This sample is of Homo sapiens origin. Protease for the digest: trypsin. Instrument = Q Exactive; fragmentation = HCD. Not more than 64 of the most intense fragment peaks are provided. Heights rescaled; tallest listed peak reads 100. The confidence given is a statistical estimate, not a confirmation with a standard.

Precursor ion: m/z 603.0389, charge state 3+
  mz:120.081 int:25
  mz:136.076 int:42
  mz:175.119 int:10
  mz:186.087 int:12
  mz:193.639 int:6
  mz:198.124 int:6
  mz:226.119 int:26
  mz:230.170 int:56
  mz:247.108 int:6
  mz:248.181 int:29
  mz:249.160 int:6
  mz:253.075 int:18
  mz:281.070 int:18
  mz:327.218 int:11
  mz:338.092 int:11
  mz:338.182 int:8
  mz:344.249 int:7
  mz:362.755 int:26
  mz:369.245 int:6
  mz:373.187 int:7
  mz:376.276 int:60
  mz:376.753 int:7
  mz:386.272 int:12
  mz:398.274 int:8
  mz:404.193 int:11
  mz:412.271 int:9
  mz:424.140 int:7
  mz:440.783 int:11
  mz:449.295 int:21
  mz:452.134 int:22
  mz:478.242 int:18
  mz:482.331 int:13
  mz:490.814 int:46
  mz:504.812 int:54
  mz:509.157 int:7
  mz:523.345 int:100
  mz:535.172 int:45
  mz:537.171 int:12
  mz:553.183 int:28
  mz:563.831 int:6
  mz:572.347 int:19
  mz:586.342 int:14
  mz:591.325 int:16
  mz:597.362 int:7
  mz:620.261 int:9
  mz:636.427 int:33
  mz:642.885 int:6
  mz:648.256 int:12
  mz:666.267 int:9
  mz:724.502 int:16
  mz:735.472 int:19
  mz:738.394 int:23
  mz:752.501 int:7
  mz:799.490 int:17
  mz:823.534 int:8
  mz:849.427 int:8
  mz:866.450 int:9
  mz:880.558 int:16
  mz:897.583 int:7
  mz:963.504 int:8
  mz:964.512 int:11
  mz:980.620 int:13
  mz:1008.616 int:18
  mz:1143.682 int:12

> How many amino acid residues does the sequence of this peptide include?
Length: 12 residues.

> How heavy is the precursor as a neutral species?
The expression (m/z − 1.00728) × 3 evaluates to 1806.095 Da.

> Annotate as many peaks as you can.
mz,ion
376.28,y1+
523.35,y2+
636.43,y3+
799.49,y4+
386.27,b1+
193.64,b1++
327.22,b4++
752.50,b5+
376.75,b5++
823.53,b6+
412.27,b6++
880.56,b7+
440.78,b7++
1008.62,b8+
504.81,b8++
586.34,b9++
642.89,b10++
482.33,b2-NH3+
735.47,b5-NH3+
724.50,a5+
980.62,a8+
597.36,precursor-NH3+++
186.09,internal GQ
120.08,imm(F)
136.08,imm(Y)
230.17,intact tag

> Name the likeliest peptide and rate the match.
[TMT6plex]-RLPGVAGQYLFK[TMT6plex], 99%

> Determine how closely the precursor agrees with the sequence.
theoretical_mz=603.0380; error=+1.5 ppm.

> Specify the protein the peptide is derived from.
RNA N(6)-adenosine-methyltransferase METTL16 (METTL16, Q86W50), residues 506 to 517.